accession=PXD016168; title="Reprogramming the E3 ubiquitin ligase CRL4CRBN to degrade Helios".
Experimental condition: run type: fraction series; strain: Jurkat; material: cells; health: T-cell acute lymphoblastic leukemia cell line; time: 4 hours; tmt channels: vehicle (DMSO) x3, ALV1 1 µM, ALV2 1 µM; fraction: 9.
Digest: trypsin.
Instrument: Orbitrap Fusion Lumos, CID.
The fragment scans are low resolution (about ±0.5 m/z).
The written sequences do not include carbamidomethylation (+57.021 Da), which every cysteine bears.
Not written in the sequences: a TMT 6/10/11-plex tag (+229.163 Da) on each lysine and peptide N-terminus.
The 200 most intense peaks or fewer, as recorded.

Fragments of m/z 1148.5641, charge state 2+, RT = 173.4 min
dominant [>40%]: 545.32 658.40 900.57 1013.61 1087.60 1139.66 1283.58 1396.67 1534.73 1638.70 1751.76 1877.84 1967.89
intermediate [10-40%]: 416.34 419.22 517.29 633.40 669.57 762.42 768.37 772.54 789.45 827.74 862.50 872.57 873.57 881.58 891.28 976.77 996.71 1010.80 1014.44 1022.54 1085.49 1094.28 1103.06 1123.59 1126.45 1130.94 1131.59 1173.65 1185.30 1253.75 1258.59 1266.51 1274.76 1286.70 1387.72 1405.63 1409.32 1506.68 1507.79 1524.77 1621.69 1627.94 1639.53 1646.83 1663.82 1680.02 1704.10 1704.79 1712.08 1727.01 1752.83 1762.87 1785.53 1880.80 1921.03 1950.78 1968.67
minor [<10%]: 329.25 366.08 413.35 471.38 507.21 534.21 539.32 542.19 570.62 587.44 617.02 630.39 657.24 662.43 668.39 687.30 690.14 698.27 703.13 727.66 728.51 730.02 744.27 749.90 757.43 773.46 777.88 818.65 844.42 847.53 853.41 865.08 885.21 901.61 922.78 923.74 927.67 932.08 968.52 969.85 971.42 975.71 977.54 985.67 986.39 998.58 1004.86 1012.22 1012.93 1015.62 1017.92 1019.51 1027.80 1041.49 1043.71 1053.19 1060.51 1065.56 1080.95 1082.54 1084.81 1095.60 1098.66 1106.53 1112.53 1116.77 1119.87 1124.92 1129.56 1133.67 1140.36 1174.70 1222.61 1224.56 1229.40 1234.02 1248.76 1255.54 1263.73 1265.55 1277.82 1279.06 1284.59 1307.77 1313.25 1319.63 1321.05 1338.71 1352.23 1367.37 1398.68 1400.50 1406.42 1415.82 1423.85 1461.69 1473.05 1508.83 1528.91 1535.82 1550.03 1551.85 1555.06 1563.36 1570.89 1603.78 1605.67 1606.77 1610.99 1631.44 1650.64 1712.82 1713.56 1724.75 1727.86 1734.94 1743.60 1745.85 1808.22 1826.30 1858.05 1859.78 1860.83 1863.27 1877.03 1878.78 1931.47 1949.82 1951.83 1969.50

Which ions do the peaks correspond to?
419.22 = y3 +MIR, 534.21 = y4 +D, 633.40 = y5 +V, 762.42 = y6 +E, 1022.54 = y8 +ME, 1123.59 = y9 +T, 1283.58 = y10 +C, 1396.67 = y11 +L, 1524.77 = y12 +Q, 1638.70 = y13 +N, 1751.76 = y14 +L, 1880.80 = y15 +E, 1967.89 = y16 +S, 329.25 = b1 +V, 416.34 = b2 +S, 545.32 = b3 +E, 658.40 = b4 +L, 772.54 = b5 +N, 900.57 = b6 +Q, 1013.61 = b7 +L, 1173.65 = b8 +C, 1274.76 = b9 +T, 1405.63 = b10 +M, 1534.73 = b11 +E, 1663.82 = b12 +E, 1762.87 = b13 +V, 1877.84 = b14 +D, 1106.53 = y9-NH3, 1265.55 = y10-H2O, 1266.51 = y10-NH3, 1506.68 = y12-H2O, 1621.69 = y13-NH3, 1949.82 = y16-H2O, 1387.72 = b10-H2O, 1646.83 = b12-NH3, 1745.85 = b13-NH3, 630.39 = a4, 872.57 = a6, 985.67 = a7, 517.29 = y4-NH3 or a3, 1139.66 = precursor-H2O++, 773.46 = b5 isotope, 901.61 = b6 isotope, 1014.44 = b7 isotope, 1174.70 = b8 isotope, 1284.59 = y10 isotope, 1535.82 = b11 isotope, 1639.53 = y13 isotope, 1752.83 = y14 isotope, 1878.78 = b14 isotope

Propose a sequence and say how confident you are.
{"VSELNQLCTMEEVDMIR": "99%"}

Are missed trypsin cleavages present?
No missed cleavages.

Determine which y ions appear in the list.
y3, y4, y5, y6, y8, y9, y10, y11, y12, y13, y14, y15 and y16.